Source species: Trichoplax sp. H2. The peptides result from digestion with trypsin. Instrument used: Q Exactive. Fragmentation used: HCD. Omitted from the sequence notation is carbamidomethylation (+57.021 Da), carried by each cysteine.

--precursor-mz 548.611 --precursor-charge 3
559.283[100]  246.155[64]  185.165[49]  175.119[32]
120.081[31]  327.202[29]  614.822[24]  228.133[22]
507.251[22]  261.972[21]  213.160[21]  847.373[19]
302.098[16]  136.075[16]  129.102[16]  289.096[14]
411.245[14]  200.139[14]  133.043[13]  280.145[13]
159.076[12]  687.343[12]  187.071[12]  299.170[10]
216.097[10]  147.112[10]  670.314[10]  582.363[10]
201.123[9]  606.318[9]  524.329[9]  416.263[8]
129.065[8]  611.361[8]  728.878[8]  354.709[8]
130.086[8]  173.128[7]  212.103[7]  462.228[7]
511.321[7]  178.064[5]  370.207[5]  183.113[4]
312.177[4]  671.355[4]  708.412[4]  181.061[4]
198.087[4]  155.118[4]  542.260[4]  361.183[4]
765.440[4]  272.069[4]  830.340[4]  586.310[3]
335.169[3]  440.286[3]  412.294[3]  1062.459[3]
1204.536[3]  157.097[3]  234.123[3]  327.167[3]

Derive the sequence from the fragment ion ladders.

The 3+ precursor at m/z 548.611 corresponds to a neutral mass of 1642.811 Da.

y series, read from the C-terminus, starting from water plus a proton (19.018):
y1 175.119: +156.101 = R
y2 246.155: +71.036 = A
y3 361.183: +115.028 = D
y4 462.228: +101.045 = T
y5 559.283: +97.055 = P
y6 687.343: +128.060 = Q
y7 847.373: +160.030 = C(+57.02)
y9 1062.459: +215.086 = perhaps N + T, or Q + S (order unknown)
y11 1204.536: +142.077 = perhaps A + A
Subtracting the last y ion from MH+: 439.28 = a gap that this step does not resolve

Starting from a proton (1.007), the b series reads from the N-terminus:
b2 213.160: +212.153 = perhaps L/I + V (order unknown)
b3 327.202: +114.042 = N
b4 440.286: +113.084 = L/I
b5 511.321: +71.035 = A
b6 582.363: +71.042 = A

Partial sequence: [gap 212.153]NLAA[gap 215.086]CQPTDAR. L is written for L/I.

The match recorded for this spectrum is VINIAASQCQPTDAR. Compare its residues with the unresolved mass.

212.153 Da is VI, whose residues add up to 212.152.
215.086 Da is SQ, whose residues add up to 215.091.
The peptide's calculated mass is 1642.810 Da.

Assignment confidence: firm, 99%
Peak labels: 133.043 = Imm-C(cam), 159.076 = int(AS), 175.119 = y1+, 185.165 = a2+, 187.071 = int(DA), 198.087 = int(SQ-H2O), 200.139 = int(IN-CO), 213.160 = b2+, 216.097 = int(SQ), 228.133 = int(IN), 246.155 = y2+, 280.145 = y5++, 289.096 = int(QC), 299.170 = int(NIA), 327.167 = int(QPT), 327.202 = b3+, 335.169 = y6-H2O++, 361.183 = y3+, 370.207 = int(NIAA), 412.294 = a4+, 440.286 = b4+, 462.228 = y4+, 511.321 = b5+, 542.260 = y5-NH3+, 559.283 = y5+, 582.363 = b6+, 670.314 = y6-NH3+, 687.343 = y6+, 830.340 = y7-NH3+, 847.373 = y7+, 1062.459 = y9+, 1204.536 = y11+